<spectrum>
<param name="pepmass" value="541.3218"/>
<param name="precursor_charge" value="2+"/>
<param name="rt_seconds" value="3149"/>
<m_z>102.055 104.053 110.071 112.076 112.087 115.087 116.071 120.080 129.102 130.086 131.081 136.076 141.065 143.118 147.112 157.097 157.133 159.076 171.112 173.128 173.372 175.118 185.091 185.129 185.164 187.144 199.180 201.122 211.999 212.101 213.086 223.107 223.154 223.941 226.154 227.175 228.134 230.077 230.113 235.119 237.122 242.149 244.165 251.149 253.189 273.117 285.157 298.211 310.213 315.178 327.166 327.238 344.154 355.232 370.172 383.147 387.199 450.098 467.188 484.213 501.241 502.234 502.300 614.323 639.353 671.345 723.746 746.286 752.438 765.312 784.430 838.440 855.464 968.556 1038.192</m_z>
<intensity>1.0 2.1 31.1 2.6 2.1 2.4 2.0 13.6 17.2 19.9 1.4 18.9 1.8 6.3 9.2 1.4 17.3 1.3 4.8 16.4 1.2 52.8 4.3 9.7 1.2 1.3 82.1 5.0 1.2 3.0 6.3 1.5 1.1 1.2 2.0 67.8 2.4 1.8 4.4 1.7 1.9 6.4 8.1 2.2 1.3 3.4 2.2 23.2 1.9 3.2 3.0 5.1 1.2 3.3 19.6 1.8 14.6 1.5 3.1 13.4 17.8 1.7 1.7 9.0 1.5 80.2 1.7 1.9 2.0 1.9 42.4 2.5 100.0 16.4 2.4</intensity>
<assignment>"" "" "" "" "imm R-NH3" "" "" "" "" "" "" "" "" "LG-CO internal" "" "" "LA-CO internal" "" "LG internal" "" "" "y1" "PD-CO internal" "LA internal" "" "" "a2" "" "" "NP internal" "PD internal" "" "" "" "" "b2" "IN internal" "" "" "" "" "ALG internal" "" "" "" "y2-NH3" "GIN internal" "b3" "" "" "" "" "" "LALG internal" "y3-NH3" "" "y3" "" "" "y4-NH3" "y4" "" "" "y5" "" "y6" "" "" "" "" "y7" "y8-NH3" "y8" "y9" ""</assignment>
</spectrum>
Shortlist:
1) ILALGINPDR: 0.99
Theoretical neutral mass: 1080.6291 Da
Intensity explained: 74%
Bond coverage: 8 of 9
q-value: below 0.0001
From protein: ornithine decarboxylase (HMPREF9195_01030, A0AA87NUY9)
Precursor neutral mass: 1080.629 Da
Order not fixed by the main ion series: P8-D9

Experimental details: Sample conditions: material: cell pellet. Digestion protease: trypsin. MS used: Q Exactive.